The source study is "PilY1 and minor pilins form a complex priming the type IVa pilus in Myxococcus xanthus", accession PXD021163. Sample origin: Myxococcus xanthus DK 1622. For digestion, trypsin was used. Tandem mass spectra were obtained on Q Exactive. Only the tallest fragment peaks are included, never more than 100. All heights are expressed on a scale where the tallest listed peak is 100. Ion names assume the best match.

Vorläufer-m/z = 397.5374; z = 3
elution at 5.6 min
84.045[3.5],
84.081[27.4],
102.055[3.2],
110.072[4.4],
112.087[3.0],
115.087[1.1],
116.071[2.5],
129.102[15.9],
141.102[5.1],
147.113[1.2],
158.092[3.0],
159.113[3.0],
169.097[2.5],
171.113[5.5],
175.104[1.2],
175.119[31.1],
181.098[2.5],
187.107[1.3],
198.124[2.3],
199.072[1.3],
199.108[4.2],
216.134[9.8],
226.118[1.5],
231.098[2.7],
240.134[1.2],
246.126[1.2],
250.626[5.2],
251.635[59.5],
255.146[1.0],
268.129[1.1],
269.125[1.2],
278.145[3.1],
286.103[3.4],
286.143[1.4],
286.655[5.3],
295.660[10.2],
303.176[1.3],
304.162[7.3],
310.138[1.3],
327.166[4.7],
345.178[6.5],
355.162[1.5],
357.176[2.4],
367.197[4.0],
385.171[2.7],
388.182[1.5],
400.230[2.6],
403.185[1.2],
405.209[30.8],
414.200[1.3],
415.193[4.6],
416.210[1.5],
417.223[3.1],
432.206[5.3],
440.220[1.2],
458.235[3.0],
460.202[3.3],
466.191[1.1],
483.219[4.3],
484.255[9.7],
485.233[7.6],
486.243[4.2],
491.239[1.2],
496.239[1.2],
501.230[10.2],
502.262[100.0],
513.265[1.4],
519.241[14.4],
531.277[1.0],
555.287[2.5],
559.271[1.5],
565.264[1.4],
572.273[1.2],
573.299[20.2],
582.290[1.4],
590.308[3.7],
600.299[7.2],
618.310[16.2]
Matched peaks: 175.119 y1, 304.162 y2, 405.209 y3, 502.262 y4, 251.635 y4^2+, 573.299 y5, 216.134 b2, 345.178 b3, 432.206 b4, 519.241 b5, 618.310 b6, 158.092 y1-17, 388.182 y3-17, 484.255 y4-18, 485.233 y4-17, 555.287 y5-18, 278.145 y5-18^2+, 198.124 b2-18, 199.108 b2-17, 327.166 b3-18, 414.200 b4-18, 501.230 b5-18, 600.299 b6-18, 141.102 int. AP-28, 159.113 int. SV-28, 169.097 int. AP, 171.113 int. VA, 187.107 int. SV, 231.098 int. TE, 403.185 int. ESSV, 84.045 E-18 immonium, 84.081 K-17 immonium, 102.055 E immonium, 112.087 R-17 immonium
Rank 1: SKESSVAPTER
Est. probability: 99%
Other candidates: none found
Modified residues: none
Elemental formula: C48H83N15O20
Theoretical neutral mass: 1189.5939 Da
Error: -2.9 ppm
Intensity explained: 78%
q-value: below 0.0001
Protein's organism: Myxococcus xanthus